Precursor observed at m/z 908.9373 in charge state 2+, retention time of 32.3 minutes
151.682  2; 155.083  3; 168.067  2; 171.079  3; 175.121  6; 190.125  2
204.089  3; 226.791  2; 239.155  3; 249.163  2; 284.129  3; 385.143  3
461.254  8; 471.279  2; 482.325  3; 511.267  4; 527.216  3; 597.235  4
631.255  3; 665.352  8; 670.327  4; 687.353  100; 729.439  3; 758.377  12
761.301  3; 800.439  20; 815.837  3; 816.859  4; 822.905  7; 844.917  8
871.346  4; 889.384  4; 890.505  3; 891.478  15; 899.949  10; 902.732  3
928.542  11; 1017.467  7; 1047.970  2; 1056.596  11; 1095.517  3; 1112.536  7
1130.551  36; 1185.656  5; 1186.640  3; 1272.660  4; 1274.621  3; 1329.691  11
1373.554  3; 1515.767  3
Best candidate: ATEGEGSEQKIPEATNR (secure, 99%)
Modified residues: none | Elemental formula: C73H121N23O31 | Share of listed intensity explained: 75% | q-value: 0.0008 | Neutral mass: 1815.860 Da | Order taken from the database: A1-T2, G4-E5, P12-E13, A14-N16
Explained peaks: 175.121 (y1) | 461.254 (y4) | 687.353 (y6) | 800.439 (y7) | 928.542 (y8) | 1056.596 (y9) | 1185.656 (y10) | 1272.660 (y11) | 1329.691 (y12) | 665.352 (y12²⁺) | 1515.767 (y14) | 758.377 (y14²⁺) | 822.905 (y15²⁺) | 761.301 (b8) | 1017.467 (b10) | 1130.551 (b11) | 670.327 (y6-NH3) | 155.083 (b2-H2O) | 284.129 (b3-H2O) | 527.216 (b6-H2O) | 871.346 (b9-H2O) | 1112.536 (b11-H2O) | 899.949 (parent-H2O²⁺)

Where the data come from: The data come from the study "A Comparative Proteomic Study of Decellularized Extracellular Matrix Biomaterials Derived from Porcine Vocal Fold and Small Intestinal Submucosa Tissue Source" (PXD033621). The analysed material came from Sus scrofa. Digestion protease: trypsin. Instrument for these spectra: Orbitrap Fusion.